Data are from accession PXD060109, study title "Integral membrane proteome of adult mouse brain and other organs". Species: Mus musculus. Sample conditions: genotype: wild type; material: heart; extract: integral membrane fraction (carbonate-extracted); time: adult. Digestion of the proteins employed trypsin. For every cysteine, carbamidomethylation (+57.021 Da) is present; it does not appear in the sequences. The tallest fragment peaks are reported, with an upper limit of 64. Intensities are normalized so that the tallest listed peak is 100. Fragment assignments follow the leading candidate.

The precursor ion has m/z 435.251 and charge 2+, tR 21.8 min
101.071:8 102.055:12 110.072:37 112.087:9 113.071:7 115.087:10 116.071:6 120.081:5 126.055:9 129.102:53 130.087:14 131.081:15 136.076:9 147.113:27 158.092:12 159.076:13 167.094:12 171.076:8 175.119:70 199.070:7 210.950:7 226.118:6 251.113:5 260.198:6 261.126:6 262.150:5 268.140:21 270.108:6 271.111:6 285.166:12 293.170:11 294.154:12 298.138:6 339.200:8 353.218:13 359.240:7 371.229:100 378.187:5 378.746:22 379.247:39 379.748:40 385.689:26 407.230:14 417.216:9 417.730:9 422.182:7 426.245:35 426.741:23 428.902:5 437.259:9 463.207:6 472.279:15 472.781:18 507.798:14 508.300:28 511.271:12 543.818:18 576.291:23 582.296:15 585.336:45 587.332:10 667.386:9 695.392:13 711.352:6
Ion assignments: 175.119 y1 | 359.240 y3 | 585.336 y5 | 293.170 y5++ | 285.166 b2 | 511.271 b4 | 582.296 b5 | 695.392 b6 | 158.092 y1-NH3 | 268.140 b2-NH3 | 667.386 a6 | 426.245 precursor-H2O++ | 426.741 precursor-NH3++ | 298.138 internal EPA | 101.071 immonium Q | 102.055 immonium E | 112.087 immonium R-NH3
Likeliest peptide: RQEPALR (confidence 45%)
Observed mass: 868.487 Da